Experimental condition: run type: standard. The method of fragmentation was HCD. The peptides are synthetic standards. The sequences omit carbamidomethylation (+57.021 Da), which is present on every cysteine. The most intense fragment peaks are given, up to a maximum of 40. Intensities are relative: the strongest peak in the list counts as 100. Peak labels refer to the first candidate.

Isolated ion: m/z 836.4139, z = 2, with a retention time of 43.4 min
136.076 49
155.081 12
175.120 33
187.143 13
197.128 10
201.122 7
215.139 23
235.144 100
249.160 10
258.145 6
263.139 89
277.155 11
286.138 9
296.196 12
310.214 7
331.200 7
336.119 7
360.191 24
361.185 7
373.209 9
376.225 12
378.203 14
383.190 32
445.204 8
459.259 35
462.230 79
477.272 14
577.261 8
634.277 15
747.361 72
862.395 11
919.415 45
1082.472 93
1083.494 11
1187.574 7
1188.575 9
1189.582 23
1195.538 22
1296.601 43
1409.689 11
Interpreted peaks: y(1)+ +R 175.120, y(3)+ +GE 361.185, y(4)+ +T 462.230, y(5)+ +D 577.261, y(6)+ +G 634.277, y(7)+ +L 747.361, y(8)+ +D 862.395, y(9)+ +G 919.415, y(10)+ +Y 1082.472, y(11)+ +I 1195.538, y(12)+ +T 1296.601, y(13)+ +I 1409.689, b(2)+ +VY 263.139, b(3)+ +I 376.225, b(4)+ +T 477.272, y(4)-NH3+ 445.204, b(4)-H2O+ 459.259, a(2)+ 235.144, internal-IT-CO 187.143, internal-IT-H2O 197.128, internal-IT 215.139, internal-YI-CO 249.160, internal-YI 277.155, internal-GDL 286.138, internal-YGD 336.119, internal-YIT-H2O 360.191, internal-YIT 378.203, imm. Y 136.076
Proposed sequence: VYITIYGDLGDTGER, probability 0.99
PTMs: none
Chemical formula: C74H114N18O26
Monoisotopic mass: 1670.8152 Da
Precursor mass error: -1.1 ppm
Observed mass: 1670.813 Da